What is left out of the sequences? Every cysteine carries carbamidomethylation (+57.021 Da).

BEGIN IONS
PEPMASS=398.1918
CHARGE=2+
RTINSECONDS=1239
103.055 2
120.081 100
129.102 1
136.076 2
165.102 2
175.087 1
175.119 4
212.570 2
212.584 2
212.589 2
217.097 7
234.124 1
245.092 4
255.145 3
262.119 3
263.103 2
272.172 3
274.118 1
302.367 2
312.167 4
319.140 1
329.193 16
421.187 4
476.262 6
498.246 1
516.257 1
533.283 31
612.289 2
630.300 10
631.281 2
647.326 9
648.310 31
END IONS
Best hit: FN(deam)GFGPR (confidence 0.98)
Modified residues: deamidation on N2; Chemical formula: C37H50N10O10; Calculated mass: 794.3711 Da; Precursor error: -2.6 ppm; Explained intensity: 80%; Neutral mass: 794.369 Da; Residues whose order the peaks leave open: none
Interpreted peaks:
120.081	imm F
175.119	y1
245.092	b2-H2O
255.145	y2-NH3
262.119	int GFG
263.103	b2
272.172	y2
312.167	y3-NH3
329.193	y3
476.262	y4
516.257	y5-NH3
533.283	y5
631.281	y6-NH3
648.310	y6

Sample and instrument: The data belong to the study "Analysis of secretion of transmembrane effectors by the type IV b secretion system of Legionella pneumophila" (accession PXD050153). Taxon: Legionella pneumophila. Digest: trypsin. Run on Q Exactive, fragmented with HCD.